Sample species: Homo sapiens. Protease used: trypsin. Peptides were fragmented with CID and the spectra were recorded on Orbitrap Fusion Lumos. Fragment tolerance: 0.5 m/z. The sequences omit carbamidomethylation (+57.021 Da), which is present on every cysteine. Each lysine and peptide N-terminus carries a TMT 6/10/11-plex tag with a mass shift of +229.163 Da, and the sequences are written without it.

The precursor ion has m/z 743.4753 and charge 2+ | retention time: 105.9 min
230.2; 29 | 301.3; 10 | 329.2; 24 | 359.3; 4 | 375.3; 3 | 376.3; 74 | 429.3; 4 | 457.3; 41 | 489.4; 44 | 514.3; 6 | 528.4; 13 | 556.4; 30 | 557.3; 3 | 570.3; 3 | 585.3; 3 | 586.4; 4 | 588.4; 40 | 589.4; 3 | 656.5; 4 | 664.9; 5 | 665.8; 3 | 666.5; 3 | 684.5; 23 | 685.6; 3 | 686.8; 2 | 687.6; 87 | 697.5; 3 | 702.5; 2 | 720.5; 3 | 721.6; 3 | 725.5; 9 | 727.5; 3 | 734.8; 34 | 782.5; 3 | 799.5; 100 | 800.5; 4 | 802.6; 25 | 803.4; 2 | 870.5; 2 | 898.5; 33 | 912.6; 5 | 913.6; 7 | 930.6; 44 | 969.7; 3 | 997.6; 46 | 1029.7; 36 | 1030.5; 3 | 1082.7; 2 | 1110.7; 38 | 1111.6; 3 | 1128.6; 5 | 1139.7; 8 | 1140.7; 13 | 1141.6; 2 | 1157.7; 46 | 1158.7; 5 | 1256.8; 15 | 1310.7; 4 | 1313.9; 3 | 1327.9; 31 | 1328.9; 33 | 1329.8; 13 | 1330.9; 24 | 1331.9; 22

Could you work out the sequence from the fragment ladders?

The precursor at m/z 743.4753, charge 2+, has a neutral mass of 1484.936 Da.

Here is the y series, read from the C-terminus and starting from water plus a proton (19.018):
y1 376.3: +357.3 = K(+229.16)
y2 489.4: +113.1 = L/I
y3 588.4: +99.0 = V
y4 687.6: +99.2 = V
y5 802.6: +115.0 = D
y6 930.6: +128.0 = Q
y7 1029.7: +99.1 = V
y8 1157.7: +128.0 = Q
Subtract the last y ion from the whole peptide (MH+): 328.2 = V with the terminal +229.16

b series read N-terminus first; origin at a proton (1.007):
b1 329.2: +328.2 = V with the terminal +229.16
b2 457.3: +128.1 = Q
b3 556.4: +99.1 = V
b4 684.5: +128.1 = Q
b5 799.5: +115.0 = D
b6 898.5: +99.0 = V
b7 997.6: +99.1 = V
b8 1110.7: +113.1 = L/I
Whole peptide (MH+, less water) minus the last b ion: 357.2 = K(+229.16)

The peptide comes out as VQVQDVVLK, calculated mass 1484.933 Da. These steps cannot tell L from I.

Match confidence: near certain
Fragment assignments:
799.5 b5
687.6 y4
376.3 y1
1157.7 y8
997.6 b7
489.4 y2
930.6 y6
457.3 b2
588.4 y3
1110.7 b8
1029.7 y7
734.8 parent-H2O^2
898.5 b6
556.4 b3
802.6 y5
329.2 b1
684.5 b4
1140.7 y8-NH3
528.4 a3
301.3 a1
1139.7 y8-H2O
913.6 y6-NH3
912.6 y6-H2O
1158.7 y8 iso1
800.5 b5 iso1
429.3 a2
359.3 y1-NH3
656.5 a4
589.4 y3 iso1
685.6 b4 iso1
1111.6 b8 iso1
557.3 b3 iso1
666.5 b4-H2O
782.5 b5-NH3
969.7 a7
870.5 a6
803.4 y5 iso1
1141.6 y8-NH3 iso1
1082.7 a8